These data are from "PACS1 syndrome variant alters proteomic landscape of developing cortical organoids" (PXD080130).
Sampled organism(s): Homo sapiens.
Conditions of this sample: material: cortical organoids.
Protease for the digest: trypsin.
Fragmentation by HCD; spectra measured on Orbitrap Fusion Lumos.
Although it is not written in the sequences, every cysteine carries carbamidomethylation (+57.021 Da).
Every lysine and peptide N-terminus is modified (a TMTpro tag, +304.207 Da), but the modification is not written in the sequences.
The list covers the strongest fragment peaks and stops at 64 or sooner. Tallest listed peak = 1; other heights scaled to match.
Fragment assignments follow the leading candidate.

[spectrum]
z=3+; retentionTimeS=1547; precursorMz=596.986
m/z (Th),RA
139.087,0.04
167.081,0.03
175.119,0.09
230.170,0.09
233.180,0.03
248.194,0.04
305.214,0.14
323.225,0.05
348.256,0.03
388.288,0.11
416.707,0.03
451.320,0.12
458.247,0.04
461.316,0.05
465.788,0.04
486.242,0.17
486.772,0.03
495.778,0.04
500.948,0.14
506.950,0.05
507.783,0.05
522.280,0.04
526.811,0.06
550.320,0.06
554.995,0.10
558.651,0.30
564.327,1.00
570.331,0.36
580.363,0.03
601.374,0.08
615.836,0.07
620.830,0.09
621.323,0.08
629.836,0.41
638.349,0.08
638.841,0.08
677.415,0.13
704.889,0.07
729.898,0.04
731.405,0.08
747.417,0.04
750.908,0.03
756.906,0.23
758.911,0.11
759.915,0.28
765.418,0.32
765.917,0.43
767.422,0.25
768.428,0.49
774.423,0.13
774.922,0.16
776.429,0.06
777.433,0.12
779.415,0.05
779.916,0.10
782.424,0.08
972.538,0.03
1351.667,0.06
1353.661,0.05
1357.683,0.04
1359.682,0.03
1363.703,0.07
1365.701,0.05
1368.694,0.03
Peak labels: 451.320 = y1 | 580.363 = y2 | 677.415 = y3 | 465.788 = y5^2 | 461.316 = b1 | 615.836 = y8-H3PO4^2 | 601.374 = b3-H3PO4 | 507.783 = b6-H3PO4^2 | 620.830 = b8-H3PO4^2 | 564.327 = parent-H3PO4^3 | 305.214 = intact tag
Call: RAS(+79.97)CPRPEK
ID confidence: almost certain
Not ruled out: nothing close
Mods: phosphorylation on S3 | Formula: C60[13C]14H128N19[15N]4O23PS | Explained intensity: 23% | Bond coverage: 5 of 8 | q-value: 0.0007 | From protein: Serine/threonine-protein kinase WNK3 (WNK3, Q9BYP7) | Neutral mass: 1787.936 Da | Order not shown by the fragments: A2-C4, P5-R6